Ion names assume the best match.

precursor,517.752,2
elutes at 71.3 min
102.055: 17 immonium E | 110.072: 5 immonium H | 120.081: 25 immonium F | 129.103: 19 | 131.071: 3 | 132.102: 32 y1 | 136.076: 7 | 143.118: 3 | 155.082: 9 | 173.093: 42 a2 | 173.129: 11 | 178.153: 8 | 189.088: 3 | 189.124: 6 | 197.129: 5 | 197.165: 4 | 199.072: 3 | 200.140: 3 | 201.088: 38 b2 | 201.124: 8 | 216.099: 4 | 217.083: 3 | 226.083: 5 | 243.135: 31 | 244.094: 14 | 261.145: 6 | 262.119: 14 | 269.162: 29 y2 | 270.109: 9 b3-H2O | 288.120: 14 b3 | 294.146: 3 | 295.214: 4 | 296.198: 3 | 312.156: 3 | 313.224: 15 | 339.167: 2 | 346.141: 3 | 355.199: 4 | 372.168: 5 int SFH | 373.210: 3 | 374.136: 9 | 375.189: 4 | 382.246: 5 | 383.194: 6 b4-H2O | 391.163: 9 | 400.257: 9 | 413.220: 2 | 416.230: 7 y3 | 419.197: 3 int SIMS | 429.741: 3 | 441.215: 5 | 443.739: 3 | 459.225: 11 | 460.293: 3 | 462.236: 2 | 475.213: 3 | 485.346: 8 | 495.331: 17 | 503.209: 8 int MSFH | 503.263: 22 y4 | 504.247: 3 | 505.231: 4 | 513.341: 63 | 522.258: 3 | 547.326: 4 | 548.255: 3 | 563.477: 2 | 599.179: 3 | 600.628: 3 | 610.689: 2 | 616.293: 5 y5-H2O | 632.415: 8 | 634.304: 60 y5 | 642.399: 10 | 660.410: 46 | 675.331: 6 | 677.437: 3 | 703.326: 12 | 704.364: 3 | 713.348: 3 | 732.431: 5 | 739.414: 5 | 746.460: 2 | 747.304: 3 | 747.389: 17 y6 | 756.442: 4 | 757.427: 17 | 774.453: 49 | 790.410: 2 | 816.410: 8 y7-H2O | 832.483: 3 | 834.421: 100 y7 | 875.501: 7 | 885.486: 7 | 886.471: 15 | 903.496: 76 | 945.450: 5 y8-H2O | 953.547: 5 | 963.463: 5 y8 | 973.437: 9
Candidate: AESIMSFHI 0.99
PTMs: none | Explained intensity: 40% | Bond coverage: 8 of 8 | From protein: Cdc42 effector protein 4 (CDC42EP4, Q9H3Q1) | Residues: 203-211 | Precursor neutral mass: 1033.489 Da | Residues the ladder does not order: none

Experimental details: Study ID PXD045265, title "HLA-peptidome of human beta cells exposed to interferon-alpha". Derived from Homo sapiens. HLA-I immunoprecipitation with W6/32 antibody, peptides eluted in 10% acetic acid, fractionated by RP-HPLC (odd/even pools), analysed on Ultimate 3000 RSLCnano with Fusion Lumos, C18 column, DDA, label-free. Conditions of this sample: strain: ECN90 beta-cell line; material: pancreatic beta cells; treatment: interferon-alpha; fraction: even HPLC fractions pool. Enzyme field: none; sample not digested.